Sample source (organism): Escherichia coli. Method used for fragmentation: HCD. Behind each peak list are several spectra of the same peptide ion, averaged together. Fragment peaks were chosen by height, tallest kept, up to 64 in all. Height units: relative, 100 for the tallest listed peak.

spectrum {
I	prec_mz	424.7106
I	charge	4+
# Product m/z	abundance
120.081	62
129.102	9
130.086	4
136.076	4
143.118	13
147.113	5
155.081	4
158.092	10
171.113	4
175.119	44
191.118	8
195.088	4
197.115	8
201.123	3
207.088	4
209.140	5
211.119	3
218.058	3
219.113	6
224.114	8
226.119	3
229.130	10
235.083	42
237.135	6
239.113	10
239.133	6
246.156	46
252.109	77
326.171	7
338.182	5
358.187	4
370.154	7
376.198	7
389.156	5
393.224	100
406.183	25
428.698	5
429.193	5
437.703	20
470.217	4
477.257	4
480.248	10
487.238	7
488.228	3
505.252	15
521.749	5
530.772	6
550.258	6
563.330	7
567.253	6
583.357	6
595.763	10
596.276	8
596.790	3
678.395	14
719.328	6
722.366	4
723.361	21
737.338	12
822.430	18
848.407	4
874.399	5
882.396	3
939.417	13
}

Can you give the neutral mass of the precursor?
Result 1694.813 Da; calc: (m/z − 1.00728) × 4.

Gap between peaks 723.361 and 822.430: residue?
Delta = 99.069; match: valine (V) (residue mass 99.068).

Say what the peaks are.
y1 at 175.119, y2 at 246.156, y3 at 393.224, y3(2+) at 197.115, y5 at 563.330, y6 at 723.361, y7 at 822.430, y8(2+) at 480.248, y9(2+) at 530.772, b2 at 252.109, b4 at 406.183, b5 at 505.252, b7 at 737.338, b8 at 874.399, b8(2+) at 437.703, b9(2+) at 487.238, b10(2+) at 567.253, b11(2+) at 595.763, y1-NH3 at 158.092, y2-NH3 at 229.130, y3-NH3 at 376.198, b2-NH3 at 235.083, b4-NH3 at 389.156, b5-NH3 at 488.228, b7-H2O at 719.328, b8-H2O(2+) at 428.698, b8-NH3(2+) at 429.193, a2 at 224.114, a5 at 477.257, parent(2+) at 848.407, GL-CO internal at 143.118, PG internal at 155.081, GL internal at 171.113, FA-CO internal at 191.118, HV-CO internal at 209.140, TH-CO internal at 211.119, C[+57.0215]G internal at 218.058, FA internal at 219.113, HV internal at 237.135, TH internal at 239.113, THV internal at 338.182, MTH internal at 370.154, immonium F at 120.081

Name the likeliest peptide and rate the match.
- NHPGVMTHVC[+57.0215]GLFAR	confident

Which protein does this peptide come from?
Acetolactate synthase isozyme 1 small subunit (ilvN, P0ADF8), residues 17 to 31.

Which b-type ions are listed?
b2, b4, b5, b7, b8, b9, b10 and b11.

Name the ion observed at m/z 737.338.
m/z 737.338 is due to b7, that is, the first 7 residues (NHPGVMT), charge 1+.